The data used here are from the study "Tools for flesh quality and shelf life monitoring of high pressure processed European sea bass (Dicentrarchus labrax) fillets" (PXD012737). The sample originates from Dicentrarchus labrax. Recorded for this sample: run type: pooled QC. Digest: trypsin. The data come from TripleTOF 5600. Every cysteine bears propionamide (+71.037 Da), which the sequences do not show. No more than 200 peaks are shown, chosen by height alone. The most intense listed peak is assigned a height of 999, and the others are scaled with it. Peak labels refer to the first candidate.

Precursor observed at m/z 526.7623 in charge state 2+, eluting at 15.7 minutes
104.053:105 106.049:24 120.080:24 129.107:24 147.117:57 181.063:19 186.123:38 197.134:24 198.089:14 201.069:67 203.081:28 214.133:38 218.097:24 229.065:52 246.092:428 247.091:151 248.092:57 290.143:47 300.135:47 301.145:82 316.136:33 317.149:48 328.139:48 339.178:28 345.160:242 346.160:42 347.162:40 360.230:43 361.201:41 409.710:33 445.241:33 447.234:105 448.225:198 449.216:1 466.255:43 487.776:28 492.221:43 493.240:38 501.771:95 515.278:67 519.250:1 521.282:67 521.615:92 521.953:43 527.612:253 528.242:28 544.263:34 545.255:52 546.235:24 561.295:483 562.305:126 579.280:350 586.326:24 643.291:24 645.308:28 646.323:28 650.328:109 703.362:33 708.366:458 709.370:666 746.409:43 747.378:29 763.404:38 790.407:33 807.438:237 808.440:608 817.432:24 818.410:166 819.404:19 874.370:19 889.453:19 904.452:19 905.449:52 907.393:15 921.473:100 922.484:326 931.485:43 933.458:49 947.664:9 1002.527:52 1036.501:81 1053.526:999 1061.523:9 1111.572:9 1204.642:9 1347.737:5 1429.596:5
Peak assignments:
| m/z | ion |
|---|---|
| 360.230 | y3 |
| 561.295 | y5 |
| 708.366 | y6 |
| 807.438 | y7 |
| 921.473 | y8 |
| 246.092 | b2 |
| 345.160 | b3 |
| 492.221 | b4 |
| 544.263 | y5-NH3 |
| 790.407 | y7-NH3 |
| 904.452 | y8-NH3 |
| 229.065 | b2-NH3 |
| 328.139 | b3-NH3 |
| 218.097 | a2 |
| 104.053 | immonium M |
| 120.080 | immonium F |
| 346.160 | b3 iso1 |
Putative IDs:
1. MNVFNSNVK (very high)
Mods: none
Elemental formula: C45H73N13O14S
Theoretical neutral mass: 1051.5121 Da
Precursor mass error: -1.9 ppm
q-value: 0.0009
Residues whose order the peaks leave open: N5-S6, N7-K9